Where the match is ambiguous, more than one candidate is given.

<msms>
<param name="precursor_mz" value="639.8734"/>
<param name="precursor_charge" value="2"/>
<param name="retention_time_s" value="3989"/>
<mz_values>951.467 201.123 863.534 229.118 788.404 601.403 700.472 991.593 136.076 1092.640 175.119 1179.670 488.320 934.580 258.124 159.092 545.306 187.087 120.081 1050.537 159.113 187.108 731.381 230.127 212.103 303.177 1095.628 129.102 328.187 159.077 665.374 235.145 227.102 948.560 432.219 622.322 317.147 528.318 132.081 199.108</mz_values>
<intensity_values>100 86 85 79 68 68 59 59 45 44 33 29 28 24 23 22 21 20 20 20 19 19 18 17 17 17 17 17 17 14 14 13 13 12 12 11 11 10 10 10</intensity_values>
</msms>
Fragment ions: 175.119 y1 +R; 488.320 y4 +SLL; 601.403 y5 +L; 700.472 y6 +V; 863.534 y7 +Y; 934.580 y8 +A; 991.593 y9 +G; 1092.640 y10 +T; 1179.670 y11 +S; 187.108 b2 +VS; 159.113 a2; 159.077 int TG; 201.123 int LS; 317.147 int STGA; 136.076 immonium Y
Candidate sequences: {"VSTGAYVLSLLR": 0.99}
PTMs: none
Theoretical neutral mass: 1277.7343 Da
Mass error: -1.6 ppm
Bond coverage: 9 of 11
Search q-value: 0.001
Observed mass: 1277.732 Da
Order not shown by the fragments: S9-L11

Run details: Sample conditions: organism: Metallosphaera javensis; material: whole cells; treatment: none (host monoculture). Cleaved with trypsin. The mass spectrometer used was Orbitrap Exploris 480, with HCD as the fragmentation method.